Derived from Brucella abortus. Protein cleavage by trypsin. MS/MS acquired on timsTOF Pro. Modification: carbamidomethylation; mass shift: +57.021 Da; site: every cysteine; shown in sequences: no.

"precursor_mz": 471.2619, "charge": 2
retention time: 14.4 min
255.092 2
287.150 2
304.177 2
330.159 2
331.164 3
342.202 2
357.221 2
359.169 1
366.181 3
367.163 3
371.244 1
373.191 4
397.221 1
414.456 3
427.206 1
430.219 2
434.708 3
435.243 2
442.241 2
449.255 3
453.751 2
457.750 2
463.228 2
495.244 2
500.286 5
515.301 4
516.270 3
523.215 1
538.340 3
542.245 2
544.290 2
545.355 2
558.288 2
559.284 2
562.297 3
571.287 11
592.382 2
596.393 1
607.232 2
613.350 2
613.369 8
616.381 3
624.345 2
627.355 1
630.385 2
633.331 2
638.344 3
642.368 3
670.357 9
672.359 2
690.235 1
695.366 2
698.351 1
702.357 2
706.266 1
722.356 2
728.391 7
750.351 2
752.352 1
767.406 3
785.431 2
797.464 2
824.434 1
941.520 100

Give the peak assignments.
371.244 (y3) | 442.241 (b4) | 500.286 (y4) | 571.287 (b5) | 613.369 (y5) | 670.357 (b6) | 728.391 (y6) | 767.406 (b7) | 941.520 (prec)

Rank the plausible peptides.
GRDIEVPR [near certain, 99%]

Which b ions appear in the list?
b4, b5, b6 and b7.

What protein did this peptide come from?
ATPase, AFG1 family (BruAb1_1905, Q57AW9), residues 267 to 274.

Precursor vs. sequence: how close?
The calculated m/z comes out at 471.2618, for an error of +0.2 ppm.